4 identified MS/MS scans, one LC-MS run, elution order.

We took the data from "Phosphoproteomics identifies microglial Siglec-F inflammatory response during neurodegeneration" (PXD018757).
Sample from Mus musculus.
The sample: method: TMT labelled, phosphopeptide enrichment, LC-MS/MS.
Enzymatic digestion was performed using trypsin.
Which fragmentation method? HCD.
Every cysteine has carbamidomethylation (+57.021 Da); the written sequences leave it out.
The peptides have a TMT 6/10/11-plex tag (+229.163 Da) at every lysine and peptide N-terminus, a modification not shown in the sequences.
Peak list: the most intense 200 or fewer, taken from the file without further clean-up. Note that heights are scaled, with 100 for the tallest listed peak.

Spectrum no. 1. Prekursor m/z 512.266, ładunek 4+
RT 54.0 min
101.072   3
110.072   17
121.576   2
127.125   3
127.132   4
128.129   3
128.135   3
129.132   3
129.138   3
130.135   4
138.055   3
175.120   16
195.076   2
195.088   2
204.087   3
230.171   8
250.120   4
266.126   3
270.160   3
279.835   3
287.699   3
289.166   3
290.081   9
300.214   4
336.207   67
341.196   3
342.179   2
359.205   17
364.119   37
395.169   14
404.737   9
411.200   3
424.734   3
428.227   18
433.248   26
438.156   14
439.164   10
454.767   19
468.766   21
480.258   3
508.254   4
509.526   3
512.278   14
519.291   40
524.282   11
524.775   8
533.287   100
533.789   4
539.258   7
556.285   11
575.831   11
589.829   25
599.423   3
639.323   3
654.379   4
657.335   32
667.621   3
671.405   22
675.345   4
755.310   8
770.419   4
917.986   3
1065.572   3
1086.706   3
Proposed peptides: {"ARVDHGAEIITQS[+79.9663]PSR": "almost certain"}
Modified residues: phosphorylation on S13; Explained intensity: 69%; Protein match: Microtubule-associated protein 2 (Map2, P20357); Protein's organism: Mus musculus
Peak annotations:
  175.120 y1
  359.205 y3
  755.310 y6
  671.405 b4
  336.207 b4 2+
  404.737 b5 2+
  270.160 b5 3+
  433.248 b6 2+
  289.166 b6 3+
  468.766 b7 2+
  1065.572 b8
  533.287 b8 2+
  589.829 b9 2+
  341.196 y3-H2O
  342.179 y3-NH3
  428.227 y4-H3PO4
  556.285 y5-H3PO4
  657.335 y6-H3PO4
  770.419 y7-H3PO4
  654.379 b4-NH3
  424.734 b6-NH3 2+
  524.282 b8-H2O 2+
  524.775 b8-NH3 2+
  195.088 int(HG)
  266.126 int(HGA)
  395.169 int(HGAE)
  101.072 imm(Q)
  110.072 imm(H)
  230.171 tag ion
  127.125 tag reporter
  127.132 tag reporter
  128.129 tag reporter
  128.135 tag reporter
  129.132 tag reporter
  129.138 tag reporter
  130.135 tag reporter
  533.789 b8 2+ 13C

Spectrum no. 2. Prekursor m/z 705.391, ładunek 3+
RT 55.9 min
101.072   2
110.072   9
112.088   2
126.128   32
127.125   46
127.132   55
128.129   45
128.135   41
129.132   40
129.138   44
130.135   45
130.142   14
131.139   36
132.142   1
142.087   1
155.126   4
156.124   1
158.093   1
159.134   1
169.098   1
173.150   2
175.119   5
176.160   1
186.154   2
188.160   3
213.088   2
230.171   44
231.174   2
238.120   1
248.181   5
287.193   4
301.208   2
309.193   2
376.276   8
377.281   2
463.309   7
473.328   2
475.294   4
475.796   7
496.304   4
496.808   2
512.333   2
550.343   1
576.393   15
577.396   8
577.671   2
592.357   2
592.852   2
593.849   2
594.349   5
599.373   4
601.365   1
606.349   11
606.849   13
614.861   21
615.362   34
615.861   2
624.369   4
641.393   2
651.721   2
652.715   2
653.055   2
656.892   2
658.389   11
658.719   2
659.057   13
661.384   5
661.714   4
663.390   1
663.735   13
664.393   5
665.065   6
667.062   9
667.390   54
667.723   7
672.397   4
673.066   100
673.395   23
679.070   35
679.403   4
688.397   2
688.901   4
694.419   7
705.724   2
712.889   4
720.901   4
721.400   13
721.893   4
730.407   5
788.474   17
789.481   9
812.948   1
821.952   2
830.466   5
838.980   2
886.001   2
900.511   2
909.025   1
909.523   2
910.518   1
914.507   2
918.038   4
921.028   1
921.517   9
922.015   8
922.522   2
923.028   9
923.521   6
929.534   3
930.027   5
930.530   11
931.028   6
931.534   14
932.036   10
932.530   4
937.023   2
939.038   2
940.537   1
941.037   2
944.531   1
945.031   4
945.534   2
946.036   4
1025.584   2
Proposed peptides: {"GPTRPPRPGT[+79.9663]PDLSK": "highly likely"}
Modified residues: phosphorylation on T10; Explained intensity: 48%; Protein match: WD repeat-containing protein 7 (Wdr7, Q920I9); Protein's organism: Mus musculus
Peak annotations:
  376.276 y1
  463.309 y2
  576.393 y3
  788.474 y5
  287.193 b1
  641.393 b4
  496.304 b7 2+
  1025.584 y8-H3PO4
  688.397 y11-H3PO4 2+
  624.369 b4-NH3
  614.861 b10-H3PO4 2+
  663.390 b11-H3PO4 2+
  720.901 b12-H3PO4 2+
  112.088 imm(R-NH3)
  230.171 tag ion
  126.128 tag reporter
  127.125 tag reporter
  127.132 tag reporter
  128.129 tag reporter
  128.135 tag reporter
  129.132 tag reporter
  129.138 tag reporter
  130.135 tag reporter
  130.142 tag reporter
  131.139 tag reporter
  132.142 tag reporter 13C
  231.174 tag ion 13C
  377.281 y1 13C
  496.808 b7 2+ 13C
  577.396 y3 13C
  789.481 y5 13C

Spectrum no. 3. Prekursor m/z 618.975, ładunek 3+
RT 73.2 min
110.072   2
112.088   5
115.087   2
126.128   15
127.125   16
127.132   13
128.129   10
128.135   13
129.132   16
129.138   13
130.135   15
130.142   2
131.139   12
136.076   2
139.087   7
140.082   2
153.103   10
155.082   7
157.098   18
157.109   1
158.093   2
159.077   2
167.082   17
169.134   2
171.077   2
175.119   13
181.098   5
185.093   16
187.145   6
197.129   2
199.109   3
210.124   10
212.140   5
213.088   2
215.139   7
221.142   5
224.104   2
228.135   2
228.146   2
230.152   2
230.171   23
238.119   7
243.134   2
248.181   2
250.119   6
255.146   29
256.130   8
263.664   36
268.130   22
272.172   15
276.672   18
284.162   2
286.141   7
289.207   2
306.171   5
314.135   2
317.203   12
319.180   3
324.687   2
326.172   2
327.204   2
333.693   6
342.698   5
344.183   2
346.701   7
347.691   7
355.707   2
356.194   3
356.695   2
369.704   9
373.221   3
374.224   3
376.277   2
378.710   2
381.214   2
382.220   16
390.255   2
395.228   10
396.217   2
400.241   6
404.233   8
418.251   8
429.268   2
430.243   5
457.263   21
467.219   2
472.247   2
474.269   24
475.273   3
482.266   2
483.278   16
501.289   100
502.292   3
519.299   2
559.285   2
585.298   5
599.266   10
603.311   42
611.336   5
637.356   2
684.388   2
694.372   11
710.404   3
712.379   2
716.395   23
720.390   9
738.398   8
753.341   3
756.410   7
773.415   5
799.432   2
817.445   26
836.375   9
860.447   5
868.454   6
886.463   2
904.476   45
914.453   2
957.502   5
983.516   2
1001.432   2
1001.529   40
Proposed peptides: {"STT[+79.9663]PGTPSTIETTPR": "highly likely"}
Modified residues: phosphorylation on T3; Explained intensity: 68%; Protein match: Protein CBFA2T1 (Runx1t1, Q61909); Protein's organism: Mus musculus
Peak annotations:
  175.119 y1
  272.172 y2
  373.221 y3
  474.269 y4
  603.311 y5
  716.395 y6
  817.445 y7
  904.476 y8
  1001.529 y9
  317.203 b1
  418.251 b2
  599.266 b3
  753.341 b5
  157.109 y1-H2O
  158.093 y1-NH3
  255.146 y2-NH3
  356.194 y3-NH3
  585.298 y5-H2O
  799.432 y7-H2O
  886.463 y8-H2O
  983.516 y9-H2O
  400.241 b2-H2O
  501.289 b3-H3PO4
  756.410 b6-H3PO4
  836.375 b6-H2O
  289.207 a1
  390.255 a2
  155.082 int(PG)
  157.098 int(PS-CO)
  159.077 int(GT)
  167.082 int(PS-H2O)
  181.098 int(TP-H2O)
  185.093 int(PS)
  187.145 int(TI-CO)
  197.129 int(TI-H2O)
  199.109 int(TP)
  215.139 int(TI)
  238.119 int(PGT-H2O)
  243.134 int(IE)
  256.130 int(PGT)
  268.130 int(TPS-H2O)
  286.141 int(TPS)
  326.172 int(TIE-H2O)
  344.183 int(TIE)
  112.088 imm(R-NH3)
  230.171 tag ion
  126.128 tag reporter
  127.125 tag reporter
  127.132 tag reporter
  128.129 tag reporter
  128.135 tag reporter
  129.132 tag reporter
  129.138 tag reporter
  130.135 tag reporter
  130.142 tag reporter
  131.139 tag reporter
  475.273 y4 13C
  502.292 b3-H3PO4 13C

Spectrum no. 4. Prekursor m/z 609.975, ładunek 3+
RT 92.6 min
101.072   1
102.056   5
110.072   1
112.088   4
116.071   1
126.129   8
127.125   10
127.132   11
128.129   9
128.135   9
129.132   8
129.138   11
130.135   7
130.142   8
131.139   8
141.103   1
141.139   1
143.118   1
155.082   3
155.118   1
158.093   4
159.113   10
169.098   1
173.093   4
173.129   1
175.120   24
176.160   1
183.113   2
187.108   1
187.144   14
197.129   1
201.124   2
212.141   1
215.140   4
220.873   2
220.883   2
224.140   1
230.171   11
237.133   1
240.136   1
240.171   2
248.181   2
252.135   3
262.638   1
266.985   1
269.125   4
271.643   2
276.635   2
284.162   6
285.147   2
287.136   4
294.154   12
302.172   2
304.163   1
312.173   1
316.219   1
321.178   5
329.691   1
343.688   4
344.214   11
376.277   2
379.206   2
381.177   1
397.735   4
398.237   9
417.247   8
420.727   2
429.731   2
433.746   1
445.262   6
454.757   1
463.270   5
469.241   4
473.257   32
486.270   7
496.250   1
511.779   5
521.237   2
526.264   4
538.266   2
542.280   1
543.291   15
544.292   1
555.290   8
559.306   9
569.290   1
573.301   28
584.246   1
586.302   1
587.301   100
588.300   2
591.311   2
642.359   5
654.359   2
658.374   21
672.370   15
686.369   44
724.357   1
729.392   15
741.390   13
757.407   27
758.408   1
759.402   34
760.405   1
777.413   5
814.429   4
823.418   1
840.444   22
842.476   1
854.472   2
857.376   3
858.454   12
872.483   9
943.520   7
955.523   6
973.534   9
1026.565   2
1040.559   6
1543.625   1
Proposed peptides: {"NENVATLSVSS[+79.9663]LER": "highly likely", "NENVATLSVS[+79.9663]SLER": "less likely"}
Modified residues: phosphorylation on S11; Explained intensity: 75%; Protein match: Adhesion G protein-coupled receptor B1 (Adgrb1, Q3UHD1); Protein's organism: Mus musculus
Peak annotations for the first candidate:
  175.120 y1
  304.163 y2
  417.247 y3
  584.246 y4
  857.376 y7
  344.214 b1
  473.257 b2
  587.301 b3
  686.369 b4
  757.407 b5
  858.454 b6
  158.093 y1-NH3
  287.136 y2-NH3
  486.270 y4-H3PO4
  573.301 y5-H3PO4
  672.370 y6-H3PO4
  759.402 y7-H3PO4
  872.483 y8-H3PO4
  973.534 y9-H3PO4
  569.290 b3-H2O
  840.444 b6-H2O
  1040.559 b8-H2O
  316.219 a1
  445.262 a2
  559.306 a3
  658.374 a4
  155.082 int(AT-H2O)
  159.113 int(SV-CO)
  169.098 int(SV-H2O)
  173.093 int(AT)
  173.129 int(LS-CO)
  183.113 int(LS-H2O)
  187.108 int(SV)
  187.144 int(TL-CO)
  197.129 int(TL-H2O)
  201.124 int(LS)
  215.140 int(TL)
  284.162 int(TLS-H2O)
  302.172 int(TLS)
  102.056 imm(E)
  112.088 imm(R-NH3)
  230.171 tag ion
  126.129 tag reporter
  127.125 tag reporter
  127.132 tag reporter
  128.129 tag reporter
  128.135 tag reporter
  129.132 tag reporter
  129.138 tag reporter
  130.135 tag reporter
  130.142 tag reporter
  131.139 tag reporter
  588.300 b3 13C
  758.408 b5 13C
  760.405 y7-H3PO4 13C